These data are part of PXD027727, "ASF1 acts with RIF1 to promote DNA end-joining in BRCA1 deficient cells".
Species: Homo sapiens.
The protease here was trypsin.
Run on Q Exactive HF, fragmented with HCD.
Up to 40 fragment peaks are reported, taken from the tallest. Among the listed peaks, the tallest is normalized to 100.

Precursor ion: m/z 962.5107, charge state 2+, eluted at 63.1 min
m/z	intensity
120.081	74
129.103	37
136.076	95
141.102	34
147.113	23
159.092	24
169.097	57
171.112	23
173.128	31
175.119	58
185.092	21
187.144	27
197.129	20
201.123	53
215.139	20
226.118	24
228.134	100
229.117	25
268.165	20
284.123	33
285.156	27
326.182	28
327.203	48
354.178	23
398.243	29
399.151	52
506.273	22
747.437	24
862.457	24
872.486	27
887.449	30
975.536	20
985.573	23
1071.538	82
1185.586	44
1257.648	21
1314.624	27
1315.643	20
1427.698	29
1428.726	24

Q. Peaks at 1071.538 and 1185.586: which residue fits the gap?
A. With a residue mass of 114.043, asparagine (N) matches the gap of 114.048.

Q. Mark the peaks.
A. [(175.12, "y1"), (506.27, "y4"), (887.45, "y7"), (1071.54, "y9"), (1185.59, "y10"), (1314.62, "y11"), (1427.70, "y12"), (228.13, "b2"), (327.20, "b3"), (398.24, "b4"), (285.16, "int NVA"), (120.08, "Imm-F")]

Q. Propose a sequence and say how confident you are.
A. LNVAVLENPSPFHSPFR (confident)

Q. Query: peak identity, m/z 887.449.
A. The peak at m/z 887.449 is assigned to y7, which represents the last 7 residues (PFHSPFR), charge 1+.